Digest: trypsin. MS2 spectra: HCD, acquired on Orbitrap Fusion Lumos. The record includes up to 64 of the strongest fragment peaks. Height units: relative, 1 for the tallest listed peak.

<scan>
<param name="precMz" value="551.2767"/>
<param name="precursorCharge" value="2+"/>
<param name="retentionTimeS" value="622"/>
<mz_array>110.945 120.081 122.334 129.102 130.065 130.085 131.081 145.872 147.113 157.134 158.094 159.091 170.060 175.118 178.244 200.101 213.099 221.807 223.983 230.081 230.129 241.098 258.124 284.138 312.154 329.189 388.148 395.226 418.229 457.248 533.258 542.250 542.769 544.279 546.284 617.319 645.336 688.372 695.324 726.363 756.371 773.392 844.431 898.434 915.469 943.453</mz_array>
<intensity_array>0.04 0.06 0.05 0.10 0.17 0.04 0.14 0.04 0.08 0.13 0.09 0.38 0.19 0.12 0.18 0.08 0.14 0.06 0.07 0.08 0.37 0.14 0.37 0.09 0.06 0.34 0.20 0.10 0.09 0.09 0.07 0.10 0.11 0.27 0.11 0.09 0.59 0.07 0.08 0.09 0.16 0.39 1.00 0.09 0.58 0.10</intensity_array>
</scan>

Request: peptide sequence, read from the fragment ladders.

Precursor neutral mass is 1100.539 Da (m/z 551.2767, charge state 2+).

y-ion series, C-terminus onward, starting at 19.018 (water plus a proton):
y1 175.118: +156.100 = R
y3 329.189: +154.071 = tentatively G + P, order unknown
y4 457.248: +128.059 = Q
y5 544.279: +87.031 = S
y6 645.336: +101.057 = T
y7 773.392: +128.056 = Q
y8 844.431: +71.039 = A
y9 915.469: +71.038 = A
End of the y ladder to MH+: 186.08 = W

Partial sequence: WAAQTSQ[gap 154.071]R.

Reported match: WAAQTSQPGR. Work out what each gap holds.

154.071: PG, 154.074 by calculation
The peptide's calculated mass is 1100.536 Da.

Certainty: confident
Interpreted peaks: 158.094 y1-NH3; 159.091 Imm-W; 175.118 y1; 200.101 internal AQ; 230.129 a2; 258.124 b2; 329.189 y3; 457.248 y4; 542.769 precursor-NH3++; 544.279 y5; 645.336 y6; 756.371 y7-NH3; 773.392 y7; 844.431 y8; 898.434 y9-NH3; 915.469 y9